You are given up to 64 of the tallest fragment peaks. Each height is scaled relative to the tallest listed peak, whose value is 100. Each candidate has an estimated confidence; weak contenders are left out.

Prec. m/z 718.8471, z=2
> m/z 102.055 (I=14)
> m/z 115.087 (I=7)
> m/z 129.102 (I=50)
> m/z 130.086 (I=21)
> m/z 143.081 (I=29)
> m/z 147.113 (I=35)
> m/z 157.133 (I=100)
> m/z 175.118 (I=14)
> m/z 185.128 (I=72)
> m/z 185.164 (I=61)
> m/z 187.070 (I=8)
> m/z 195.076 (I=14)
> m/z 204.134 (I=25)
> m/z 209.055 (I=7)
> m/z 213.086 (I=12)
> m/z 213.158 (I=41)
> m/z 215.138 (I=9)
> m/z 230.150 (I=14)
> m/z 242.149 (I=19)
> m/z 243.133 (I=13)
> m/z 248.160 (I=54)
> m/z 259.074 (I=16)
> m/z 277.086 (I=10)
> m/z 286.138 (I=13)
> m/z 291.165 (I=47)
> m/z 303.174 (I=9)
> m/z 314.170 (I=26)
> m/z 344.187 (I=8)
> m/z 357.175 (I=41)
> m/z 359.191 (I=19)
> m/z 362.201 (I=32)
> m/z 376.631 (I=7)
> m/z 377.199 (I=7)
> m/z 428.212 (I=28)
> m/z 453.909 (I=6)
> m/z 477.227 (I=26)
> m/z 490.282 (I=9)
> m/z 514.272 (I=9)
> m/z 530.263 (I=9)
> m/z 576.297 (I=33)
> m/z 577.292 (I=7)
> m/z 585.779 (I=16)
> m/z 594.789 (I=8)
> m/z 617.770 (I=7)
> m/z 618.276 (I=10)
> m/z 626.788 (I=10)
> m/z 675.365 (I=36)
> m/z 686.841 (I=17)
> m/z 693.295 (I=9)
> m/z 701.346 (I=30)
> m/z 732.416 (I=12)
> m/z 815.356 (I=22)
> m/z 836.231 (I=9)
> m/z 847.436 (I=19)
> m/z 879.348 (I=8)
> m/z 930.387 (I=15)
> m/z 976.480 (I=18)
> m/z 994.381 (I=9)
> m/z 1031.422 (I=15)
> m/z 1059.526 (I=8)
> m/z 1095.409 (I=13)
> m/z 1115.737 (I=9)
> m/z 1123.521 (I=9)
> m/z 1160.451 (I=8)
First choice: ALEM[Oxidation]EDNKLETK (high)
Error: -4.7 ppm; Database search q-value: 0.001; Species: Nitrospira moscoviensis; Measured neutral mass: 1435.680 Da
Fragment annotation: 102.055: E immonium; 129.102: y1-H2O; 130.086: y1-NH3; 147.113: y1; 157.133: a2; 185.128: b2; 230.150: y2-H2O; 248.160: y2; 314.170: b3; 359.191: y3-H2O; 377.199: y3; 490.282: y4; 594.789: y10-CH4SO++; 617.770: y10-H2O++; 618.276: y10-NH3++; 626.788: y10++; 686.841: p-CH4SO++; 732.416: y6; 847.436: y7; 930.387: b8-NH3; 976.480: y8; 1059.526: y9-CH4SO; 1123.521: y9

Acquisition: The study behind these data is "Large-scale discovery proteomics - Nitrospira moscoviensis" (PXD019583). Material from Nitrospira moscoviensis was analysed. Recorded for this sample: run type: fraction series; strain: M-1; genome: NZ_CP011801.1; material: cells; medium: NOB mineral salts medium with nitrite; setting: membrane bioreactor, steady state; extract: soluble protein fraction, high pH reversed-phase fractionated; fraction: high pH fraction 1. The digestion used trypsin. Acquisition instrument: Q Exactive.